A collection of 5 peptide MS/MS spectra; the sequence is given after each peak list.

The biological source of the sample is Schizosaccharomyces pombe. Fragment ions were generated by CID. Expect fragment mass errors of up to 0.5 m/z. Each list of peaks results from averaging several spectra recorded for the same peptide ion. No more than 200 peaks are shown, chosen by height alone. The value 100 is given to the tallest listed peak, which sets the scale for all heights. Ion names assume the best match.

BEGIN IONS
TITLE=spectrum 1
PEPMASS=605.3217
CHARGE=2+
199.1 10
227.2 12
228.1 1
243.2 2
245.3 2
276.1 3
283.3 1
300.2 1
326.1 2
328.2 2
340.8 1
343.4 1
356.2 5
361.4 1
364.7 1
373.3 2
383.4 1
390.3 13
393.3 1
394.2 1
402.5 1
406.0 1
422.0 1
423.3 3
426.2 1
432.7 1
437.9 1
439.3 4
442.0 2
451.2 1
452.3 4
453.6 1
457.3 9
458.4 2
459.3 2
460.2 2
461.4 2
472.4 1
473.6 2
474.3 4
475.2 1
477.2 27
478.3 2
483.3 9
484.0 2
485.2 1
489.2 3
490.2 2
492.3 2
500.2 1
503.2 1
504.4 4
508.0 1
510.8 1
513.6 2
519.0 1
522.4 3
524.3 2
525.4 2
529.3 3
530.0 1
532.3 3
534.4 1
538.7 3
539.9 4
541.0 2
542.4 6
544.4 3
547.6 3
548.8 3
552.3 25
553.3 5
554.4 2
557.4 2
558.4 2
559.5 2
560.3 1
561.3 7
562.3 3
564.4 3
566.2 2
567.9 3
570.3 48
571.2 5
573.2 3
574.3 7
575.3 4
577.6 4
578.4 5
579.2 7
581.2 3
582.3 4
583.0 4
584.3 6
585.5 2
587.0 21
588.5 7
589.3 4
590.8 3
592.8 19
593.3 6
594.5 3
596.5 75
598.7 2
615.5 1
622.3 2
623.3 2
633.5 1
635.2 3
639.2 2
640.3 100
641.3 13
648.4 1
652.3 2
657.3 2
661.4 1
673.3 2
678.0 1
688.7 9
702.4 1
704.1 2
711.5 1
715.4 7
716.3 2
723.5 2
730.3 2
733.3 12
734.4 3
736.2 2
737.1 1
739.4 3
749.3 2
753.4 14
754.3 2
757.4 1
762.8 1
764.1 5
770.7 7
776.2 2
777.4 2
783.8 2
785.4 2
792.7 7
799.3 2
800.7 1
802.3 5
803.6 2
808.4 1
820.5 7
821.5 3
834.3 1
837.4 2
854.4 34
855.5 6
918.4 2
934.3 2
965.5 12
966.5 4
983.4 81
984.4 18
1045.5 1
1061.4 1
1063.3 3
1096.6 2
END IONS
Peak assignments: 640.3 is y5; 983.4 is y8; 596.5 is p-H2O²⁺; 570.3 is b5; 854.4 is y7; 477.2 is y4; 552.3 is b5-H2O; 984.4 is y8 isotope; 753.4 is y6; 641.3 is y5 isotope; 390.3 is y3; 965.5 is y8-H2O; 733.3 is b6; 227.2 is b2; 199.1 is a2; 483.3 is y8-H2O²⁺; 457.3 is b4; 715.4 is b6-H2O; 820.5 is b7; 855.5 is y7 isotope; 571.2 is b5 isotope; 553.3 is b5-H2O isotope; 356.2 is b3; 439.3 is b4-H2O; 276.1 is y2; 734.4 is b6 isotope; 821.5 is b7 isotope; 622.3 is y5-H2O; 1096.6 is y9; 478.3 is y4 isotope; 754.3 is y6 isotope; 716.3 is b6-H2O isotope; 458.4 is b4 isotope
Best match: IIETLYSNEK
Chance of being right: 0.99
Elemental formula: C54H88N12O19
Source protein: Uncharacterized protein ely5 (ely5, O94384)
Taxon: Schizosaccharomyces pombe
Residues whose order the peaks leave open: E9-K10

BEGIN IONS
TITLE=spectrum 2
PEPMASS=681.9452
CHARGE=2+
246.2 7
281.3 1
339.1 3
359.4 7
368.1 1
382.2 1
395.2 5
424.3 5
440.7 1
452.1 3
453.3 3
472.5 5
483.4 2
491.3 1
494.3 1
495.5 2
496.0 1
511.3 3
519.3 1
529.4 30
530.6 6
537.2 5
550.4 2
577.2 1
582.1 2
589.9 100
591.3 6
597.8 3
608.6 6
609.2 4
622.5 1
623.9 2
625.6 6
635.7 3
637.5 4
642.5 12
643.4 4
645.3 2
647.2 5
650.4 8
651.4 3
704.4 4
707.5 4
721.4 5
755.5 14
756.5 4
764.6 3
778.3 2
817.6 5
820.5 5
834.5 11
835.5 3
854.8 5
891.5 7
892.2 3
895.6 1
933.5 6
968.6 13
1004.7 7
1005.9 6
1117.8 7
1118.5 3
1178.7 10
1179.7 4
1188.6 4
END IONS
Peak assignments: 589.9 is y11²⁺; 529.4 is y5; 755.5 is y7; 968.6 is y9; 642.5 is y6; 834.5 is b8; 1178.7 is y11; 1004.7 is b10; 891.5 is b9; 246.2 is y2; 1117.8 is b11; 359.4 is y3; 608.6 is b6; 591.3 is b6-NH3; 530.6 is y5 isotope; 817.6 is b8-NH3; 472.5 is y4; 395.2 is b4; 721.4 is b7; 756.5 is y7 isotope; 643.4 is y6 isotope; 1179.7 is y11 isotope; 704.4 is b7-NH3; 511.3 is y5-H2O; 835.5 is b8 isotope
Best match: IAPINVLLGLLAR
Chance of being right: 0.99
Elemental formula: C64H115N17O15
Source protein: E3 ubiquitin-protein ligase ptr1 (ptr1, O13834)
Taxon: Schizosaccharomyces pombe
Residues whose order the peaks leave open: I1-A2, P3-I4, N5-V6, A12-R13

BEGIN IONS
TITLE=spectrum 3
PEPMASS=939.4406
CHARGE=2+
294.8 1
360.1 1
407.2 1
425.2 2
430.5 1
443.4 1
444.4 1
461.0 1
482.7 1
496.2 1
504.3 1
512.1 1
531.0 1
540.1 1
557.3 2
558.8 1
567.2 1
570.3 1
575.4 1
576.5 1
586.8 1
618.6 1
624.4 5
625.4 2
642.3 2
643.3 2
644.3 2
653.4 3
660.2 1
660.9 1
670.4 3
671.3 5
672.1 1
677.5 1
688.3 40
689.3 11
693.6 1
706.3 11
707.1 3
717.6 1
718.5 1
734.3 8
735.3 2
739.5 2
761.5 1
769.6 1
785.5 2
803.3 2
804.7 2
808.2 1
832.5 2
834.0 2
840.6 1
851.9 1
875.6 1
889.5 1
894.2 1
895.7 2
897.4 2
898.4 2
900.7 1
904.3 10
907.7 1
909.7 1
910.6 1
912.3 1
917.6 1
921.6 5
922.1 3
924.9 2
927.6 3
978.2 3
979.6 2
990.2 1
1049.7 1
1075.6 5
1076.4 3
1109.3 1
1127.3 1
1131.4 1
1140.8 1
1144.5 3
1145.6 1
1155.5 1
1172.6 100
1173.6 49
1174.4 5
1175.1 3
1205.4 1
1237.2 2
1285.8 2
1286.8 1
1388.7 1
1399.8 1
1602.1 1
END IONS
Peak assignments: 1172.6 is y10; 1173.6 is y10 isotope; 688.3 is b6-H2O; 706.3 is b6; 734.3 is y6; 1075.6 is y9; 1076.4 is y9 isotope; 1144.5 is b10; 803.3 is b7; 735.3 is y6 isotope; 785.5 is b7-H2O; 1145.6 is b10 isotope
Best match: EM[Oxidation]TTNIPPPFPDEFAR
Chance of being right: 0.90
Elemental formula: C84H124N20O27S
Source protein: Peroxisomal protein 2 (SPBC17D11.03c, O74758)
Taxon: Schizosaccharomyces pombe
Residues whose order the peaks leave open: E1-I6, P8-F10, P11-R16

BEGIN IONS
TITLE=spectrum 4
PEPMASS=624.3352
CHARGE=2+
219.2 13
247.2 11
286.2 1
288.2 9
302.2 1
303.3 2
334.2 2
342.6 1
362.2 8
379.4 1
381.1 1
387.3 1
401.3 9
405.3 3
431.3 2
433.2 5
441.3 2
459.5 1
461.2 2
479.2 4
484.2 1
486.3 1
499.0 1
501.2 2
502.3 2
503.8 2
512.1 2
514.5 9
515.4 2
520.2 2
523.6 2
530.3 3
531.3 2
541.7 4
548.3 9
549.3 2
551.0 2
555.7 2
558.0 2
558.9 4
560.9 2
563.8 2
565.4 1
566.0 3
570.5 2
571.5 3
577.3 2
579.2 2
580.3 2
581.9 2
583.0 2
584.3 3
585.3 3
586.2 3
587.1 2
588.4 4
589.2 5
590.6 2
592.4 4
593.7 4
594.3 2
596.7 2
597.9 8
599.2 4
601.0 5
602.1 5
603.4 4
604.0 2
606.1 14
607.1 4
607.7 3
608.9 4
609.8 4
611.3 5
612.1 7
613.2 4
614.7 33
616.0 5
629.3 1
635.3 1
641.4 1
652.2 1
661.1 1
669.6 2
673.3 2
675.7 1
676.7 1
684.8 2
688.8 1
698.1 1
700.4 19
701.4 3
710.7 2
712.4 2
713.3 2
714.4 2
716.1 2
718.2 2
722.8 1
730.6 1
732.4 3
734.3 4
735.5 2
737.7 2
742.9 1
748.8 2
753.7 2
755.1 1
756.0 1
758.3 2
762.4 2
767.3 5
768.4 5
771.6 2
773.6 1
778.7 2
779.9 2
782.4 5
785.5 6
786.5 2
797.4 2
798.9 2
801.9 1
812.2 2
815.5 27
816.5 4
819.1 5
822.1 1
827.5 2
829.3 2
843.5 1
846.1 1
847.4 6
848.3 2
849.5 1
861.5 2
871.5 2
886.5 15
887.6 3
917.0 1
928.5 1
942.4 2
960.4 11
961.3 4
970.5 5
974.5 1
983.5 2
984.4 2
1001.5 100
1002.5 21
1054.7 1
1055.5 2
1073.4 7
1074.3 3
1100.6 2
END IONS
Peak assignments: 1001.5 is y9; 815.5 is y7; 1002.5 is y9 isotope; 700.4 is y6; 886.5 is y8; 219.2 is a2; 960.4 is b9; 247.2 is b2; 288.2 is y2; 401.3 is y3; 548.3 is b5; 514.5 is y4; 362.2 is b3; 847.4 is b8; 433.2 is b4; 816.5 is y7 isotope; 734.3 is b7; 961.3 is b9 isotope; 887.6 is y8 isotope; 405.3 is a4; 530.3 is b5-H2O; 701.4 is y6 isotope; 983.5 is y9-H2O; 942.4 is b9-H2O; 829.3 is b8-H2O; 848.3 is b8 isotope; 549.3 is b5 isotope; 984.4 is y9-H2O isotope; 515.4 is y4 isotope
Best match: FVDADADLLLR
Chance of being right: 0.99
Elemental formula: C56H90N14O18
Source protein: N-terminal acetyltransferase B complex subunit arm1 (arm1, Q9Y809)
Taxon: Schizosaccharomyces pombe
Residues whose order the peaks leave open: F1-V2, A6-D7, L10-R11

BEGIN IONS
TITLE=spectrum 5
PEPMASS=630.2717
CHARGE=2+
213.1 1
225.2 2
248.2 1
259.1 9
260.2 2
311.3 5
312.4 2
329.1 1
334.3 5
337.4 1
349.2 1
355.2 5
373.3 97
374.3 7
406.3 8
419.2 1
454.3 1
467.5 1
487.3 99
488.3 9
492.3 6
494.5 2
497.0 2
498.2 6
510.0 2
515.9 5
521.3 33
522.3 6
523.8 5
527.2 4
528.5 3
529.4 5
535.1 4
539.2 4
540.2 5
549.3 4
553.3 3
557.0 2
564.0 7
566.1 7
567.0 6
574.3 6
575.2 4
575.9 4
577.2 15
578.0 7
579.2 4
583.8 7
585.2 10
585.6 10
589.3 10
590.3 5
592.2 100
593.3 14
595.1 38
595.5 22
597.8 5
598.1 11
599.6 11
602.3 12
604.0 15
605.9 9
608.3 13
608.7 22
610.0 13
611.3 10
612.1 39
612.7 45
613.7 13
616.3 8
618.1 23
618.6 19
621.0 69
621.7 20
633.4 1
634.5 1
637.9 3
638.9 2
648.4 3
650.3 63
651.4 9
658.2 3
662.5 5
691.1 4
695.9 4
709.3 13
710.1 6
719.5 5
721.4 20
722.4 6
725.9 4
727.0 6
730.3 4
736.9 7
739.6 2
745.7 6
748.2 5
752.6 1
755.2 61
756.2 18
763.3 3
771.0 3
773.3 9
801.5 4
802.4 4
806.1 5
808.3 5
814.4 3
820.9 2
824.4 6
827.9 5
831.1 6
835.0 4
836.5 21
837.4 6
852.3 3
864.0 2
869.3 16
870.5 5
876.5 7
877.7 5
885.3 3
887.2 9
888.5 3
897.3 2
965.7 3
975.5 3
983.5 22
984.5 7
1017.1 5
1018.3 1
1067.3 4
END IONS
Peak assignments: 592.2 is b5-H2O; 487.3 is y4; 373.3 is y3; 621.0 is p-H2O²⁺; 650.3 is y5; 521.3 is b4-H2O; 983.5 is y8; 836.5 is y7; 721.4 is y6; 869.3 is b7-H2O; 593.3 is b5-H2O isotope; 651.4 is y5 isotope; 488.3 is y4 isotope; 259.1 is b2-H2O; 773.3 is b6; 406.3 is b3-H2O; 374.3 is y3 isotope; 722.4 is y6 isotope; 522.3 is b4-H2O isotope; 837.4 is y7 isotope; 355.2 is y3-H2O; 539.2 is b4
Best match: EM[Oxidation]FDAYNPTR
Chance of being right: 0.99
Elemental formula: C54H78N14O19S
Source protein: Single-stranded TG1-3 DNA-binding protein (tcg1, Q9HEQ9)
Taxon: Schizosaccharomyces pombe
Residues whose order the peaks leave open: E1-M2, P8-R10